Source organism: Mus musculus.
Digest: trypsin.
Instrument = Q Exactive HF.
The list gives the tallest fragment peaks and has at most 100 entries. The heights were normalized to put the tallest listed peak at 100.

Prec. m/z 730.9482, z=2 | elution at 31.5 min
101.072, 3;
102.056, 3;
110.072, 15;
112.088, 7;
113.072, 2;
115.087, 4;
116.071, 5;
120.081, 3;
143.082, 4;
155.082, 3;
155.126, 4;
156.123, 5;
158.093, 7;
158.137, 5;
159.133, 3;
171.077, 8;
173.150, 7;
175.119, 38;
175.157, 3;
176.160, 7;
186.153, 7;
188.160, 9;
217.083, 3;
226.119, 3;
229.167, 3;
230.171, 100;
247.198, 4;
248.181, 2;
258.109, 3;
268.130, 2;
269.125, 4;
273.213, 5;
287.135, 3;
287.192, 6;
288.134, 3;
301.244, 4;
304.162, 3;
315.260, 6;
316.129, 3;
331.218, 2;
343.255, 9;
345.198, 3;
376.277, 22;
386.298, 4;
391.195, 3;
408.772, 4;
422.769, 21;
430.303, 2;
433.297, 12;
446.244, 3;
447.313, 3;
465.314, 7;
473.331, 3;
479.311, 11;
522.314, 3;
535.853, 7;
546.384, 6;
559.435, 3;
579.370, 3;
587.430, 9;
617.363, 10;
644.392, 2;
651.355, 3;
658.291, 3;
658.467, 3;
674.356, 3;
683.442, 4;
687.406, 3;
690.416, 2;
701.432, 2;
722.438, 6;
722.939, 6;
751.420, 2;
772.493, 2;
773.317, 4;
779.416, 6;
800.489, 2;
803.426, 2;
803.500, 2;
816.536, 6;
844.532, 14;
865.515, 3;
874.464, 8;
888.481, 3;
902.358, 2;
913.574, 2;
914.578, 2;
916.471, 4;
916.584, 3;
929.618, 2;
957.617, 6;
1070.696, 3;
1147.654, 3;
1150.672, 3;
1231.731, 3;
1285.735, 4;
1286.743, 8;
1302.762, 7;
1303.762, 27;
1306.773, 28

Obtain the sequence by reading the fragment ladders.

The precursor sits at m/z 730.9482 with charge 2+, so the neutral mass is 1459.882 Da.

The y series goes from the C-terminus, and its starting value is water plus a proton (19.018):
y1 175.119: +156.101 = R
y2 304.162: +129.043 = E
y3 391.195: +87.033 = S
y5 617.363: +226.168 = maybe L/I + L/I
y(n) 803.426: +186.063 = a gap that fits W, or A + D, or E + G (order open)
y(n) 874.464: +71.038 = A
MH+ minus the last y ion: 586.43 = K(+229.16) with the terminal +229.16

Reading from the N-terminal end, the b series starts at a proton (1.007):
b1 587.430: +586.423 = K(+229.16) with the terminal +229.16
b2 658.467: +71.037 = A
b(n) 844.532: +186.065 = a gap that fits W, or A + D, or E + G (order open)
b(n) 957.617: +113.085 = L/I
b(n) 1070.696: +113.079 = L/I
Last b -> MH+ - H2O (whole peptide): 372.18 = a gap, left open

The steps fix (tmt)-K(tmt)A(186.065 Da)LLSER, where a mass stands for residues that they leave open. Any L could be I.

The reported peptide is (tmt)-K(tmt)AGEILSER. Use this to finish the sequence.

GE accounts for the 186.065 gap (calc. 186.064).
The whole peptide comes to 1459.876 Da, against 1459.882 measured.

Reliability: confident, 99%
Fragment ions: cleaved tag = 230.171; y1+ = 175.119; b4++ = 422.769; b4+ = 844.532; b5++ = 479.311; y5+ = 617.363; b1+ = 587.430; y8+ = 874.464; b6++ = 535.853; y1-NH3+ = 158.093; imm. R-NH3 = 112.088; p-NH3++ isotope = 722.939; a4+ = 816.536; b5+ = 957.617; p-NH3++ = 722.438; imm. E = 102.056; a1+ = 559.435; b6+ = 1070.696; y3+ = 391.195; y2+ = 304.162; y2-NH3+ = 287.135; b7++ = 579.370; b2+ = 658.467; internal-AGE = 258.109; y7+ = 803.426; a5+ = 929.618